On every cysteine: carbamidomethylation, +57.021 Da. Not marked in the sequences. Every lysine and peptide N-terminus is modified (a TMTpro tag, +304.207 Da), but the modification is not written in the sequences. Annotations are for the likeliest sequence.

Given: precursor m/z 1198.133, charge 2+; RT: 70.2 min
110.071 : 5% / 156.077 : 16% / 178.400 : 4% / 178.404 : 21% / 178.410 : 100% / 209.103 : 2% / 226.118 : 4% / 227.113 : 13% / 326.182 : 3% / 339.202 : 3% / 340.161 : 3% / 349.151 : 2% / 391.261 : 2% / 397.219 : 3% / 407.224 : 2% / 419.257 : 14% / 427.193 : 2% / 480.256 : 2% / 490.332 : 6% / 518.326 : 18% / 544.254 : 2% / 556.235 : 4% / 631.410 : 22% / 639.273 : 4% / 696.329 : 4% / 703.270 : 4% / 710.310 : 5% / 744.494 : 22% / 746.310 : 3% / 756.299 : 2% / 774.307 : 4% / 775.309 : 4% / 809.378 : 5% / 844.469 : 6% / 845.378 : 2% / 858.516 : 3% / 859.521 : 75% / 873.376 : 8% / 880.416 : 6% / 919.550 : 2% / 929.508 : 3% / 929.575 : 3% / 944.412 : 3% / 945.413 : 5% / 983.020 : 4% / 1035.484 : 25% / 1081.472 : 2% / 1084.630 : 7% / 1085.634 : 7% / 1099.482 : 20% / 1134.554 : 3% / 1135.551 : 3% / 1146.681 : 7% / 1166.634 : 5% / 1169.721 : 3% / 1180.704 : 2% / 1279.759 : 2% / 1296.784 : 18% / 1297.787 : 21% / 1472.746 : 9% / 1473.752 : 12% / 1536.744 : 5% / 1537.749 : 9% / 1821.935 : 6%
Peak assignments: 156.077 (y1 +H); 227.113 (y2 +A); 326.182 (y3 +V); 397.219 (y4 +A); 544.254 (y5 +M(ox)); 945.413 (y10); 1099.482 (y12 +PG); 1536.744 (y16); 419.257 (b1 +N); 518.326 (b2 +V); 631.410 (b3 +L); 744.494 (b4 +L); 859.521 (b5 +D); 1084.630 (b7 +PQ); 1296.784 (b9 +LV); 209.103 (y2-H2O); 480.256 (y5-CH4SO); 696.329 (y7-CH4SO); 1035.484 (y12-CH4SO); 1081.472 (y12-H2O); 1134.554 (y13-CH4SO); 1472.746 (y16-CH4SO); 1279.759 (b9-NH3); 391.261 (a1); 490.332 (a2); 226.118 (internal PQ); 339.202 (internal PQL); 340.161 (internal PGGGA); 427.193 (internal PGGGAS); 110.071 (immonium H); 1085.634 (b7 13C); 1135.551 (y13-CH4SO 13C); 1297.787 (b9 13C); 1473.752 (y16-CH4SO 13C); 1537.749 (y16 13C)
Candidate sequences: {"NVLLDPQLVPGGGASEM(ox)AVAH": "99%"}
Modifications: oxidation on M17; Molecular formula: C98[13C]7H172N26[15N]2O33S; Theoretical neutral mass: 2394.2538 Da; Share of listed intensity explained: 62%; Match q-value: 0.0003; Source protein: T-complex protein 1 subunit gamma (CCT3, P49368); Peptide ends: one end was not made by the enzyme

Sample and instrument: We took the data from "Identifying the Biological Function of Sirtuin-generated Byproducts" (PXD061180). Sample from Homo sapiens. Recorded for this sample: strain: HCT116; material: cell lysate; extract: soluble fraction after 48-58 °C heat gradient; multiplexed treatments: water control, O-acetyl-ADP-ribose, ADP-ribose, nicotinamide, NAD, AMP (1 mM each). The enzyme used for digestion was trypsin. Tandem mass spectra were obtained on Orbitrap Fusion Lumos by means of HCD fragmentation.